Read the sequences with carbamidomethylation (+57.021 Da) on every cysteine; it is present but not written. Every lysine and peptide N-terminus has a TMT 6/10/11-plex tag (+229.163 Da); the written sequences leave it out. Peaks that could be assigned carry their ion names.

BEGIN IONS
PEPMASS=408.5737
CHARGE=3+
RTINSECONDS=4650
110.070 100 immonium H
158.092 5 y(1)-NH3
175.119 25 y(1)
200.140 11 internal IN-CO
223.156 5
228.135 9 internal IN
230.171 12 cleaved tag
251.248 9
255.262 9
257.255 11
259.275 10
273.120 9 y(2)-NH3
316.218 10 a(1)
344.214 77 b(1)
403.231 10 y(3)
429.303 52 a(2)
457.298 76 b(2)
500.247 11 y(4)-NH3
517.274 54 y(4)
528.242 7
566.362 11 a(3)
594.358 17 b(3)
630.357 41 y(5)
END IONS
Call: NLHINLDR
Conf.: 0.99
Alternatives: none
Modified residues: only the fixed ones
Elemental formula: C50[13C]4H91N16[15N]O15
Share of listed intensity explained: 91%
Bond coverage: 6 of 7
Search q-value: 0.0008
Protein match: RNA-binding protein 8A (MGAL_10B084074, A0A8B6DT66)
Residues: 102-109
Taxon: Mytilus galloprovincialis

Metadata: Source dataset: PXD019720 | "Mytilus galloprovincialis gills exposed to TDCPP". This sample is of Mytilus galloprovincialis origin. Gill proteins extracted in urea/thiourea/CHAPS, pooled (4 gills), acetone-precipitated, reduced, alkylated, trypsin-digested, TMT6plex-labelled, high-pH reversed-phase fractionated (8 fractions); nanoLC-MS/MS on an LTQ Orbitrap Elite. Experimental condition: run type: fraction series; material: gills; mixed conditions: control, solvent control (acetone) and TDCPP 10 µg/L at 7 and 28 days; extract: high pH reversed-phase peptide fraction; fraction: fraction 5. Proteins were subjected to digestion with trypsin. Measured on LTQ Orbitrap Elite.